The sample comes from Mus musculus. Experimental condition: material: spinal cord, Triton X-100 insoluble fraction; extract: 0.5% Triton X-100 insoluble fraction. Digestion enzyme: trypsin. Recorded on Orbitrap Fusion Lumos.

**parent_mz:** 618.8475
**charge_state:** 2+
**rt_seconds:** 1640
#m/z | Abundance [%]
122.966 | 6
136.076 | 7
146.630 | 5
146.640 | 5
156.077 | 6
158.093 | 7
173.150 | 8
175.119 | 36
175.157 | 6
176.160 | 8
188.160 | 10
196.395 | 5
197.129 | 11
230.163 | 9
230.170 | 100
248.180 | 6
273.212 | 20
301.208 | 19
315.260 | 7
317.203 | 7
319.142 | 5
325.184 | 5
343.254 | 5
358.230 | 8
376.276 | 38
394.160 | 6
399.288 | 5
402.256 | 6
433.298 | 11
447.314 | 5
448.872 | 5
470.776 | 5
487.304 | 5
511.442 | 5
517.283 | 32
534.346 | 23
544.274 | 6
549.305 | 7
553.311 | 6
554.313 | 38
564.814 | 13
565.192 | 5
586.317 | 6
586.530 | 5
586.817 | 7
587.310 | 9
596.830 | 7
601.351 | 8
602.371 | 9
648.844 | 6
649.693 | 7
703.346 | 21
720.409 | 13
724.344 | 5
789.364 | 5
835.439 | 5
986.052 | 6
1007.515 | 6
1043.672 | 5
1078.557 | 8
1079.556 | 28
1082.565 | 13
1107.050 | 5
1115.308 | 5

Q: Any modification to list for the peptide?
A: Yes, it has a TMT 6/10/11-plex tag on the N-terminus and a TMT 6/10/11-plex tag on K8.

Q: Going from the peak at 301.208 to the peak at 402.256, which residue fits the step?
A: Peak-to-peak difference 101.048; matches threonine (T), residue mass 101.048.

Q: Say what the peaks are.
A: tag ion (230.170), y1 (376.276), b3 (517.283), y3 (534.346), b5 (703.346), a1 (273.212), b1 (301.208), y5 (720.409), y2 (433.298), b2 (402.256), y6 (835.439)

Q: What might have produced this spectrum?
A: [TMT6plex]-ATDADTGK[TMT6plex]
How sure: very strong, 99%

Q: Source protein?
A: Cadherin-10 (Cdh10, P70408), residues 293 to 300.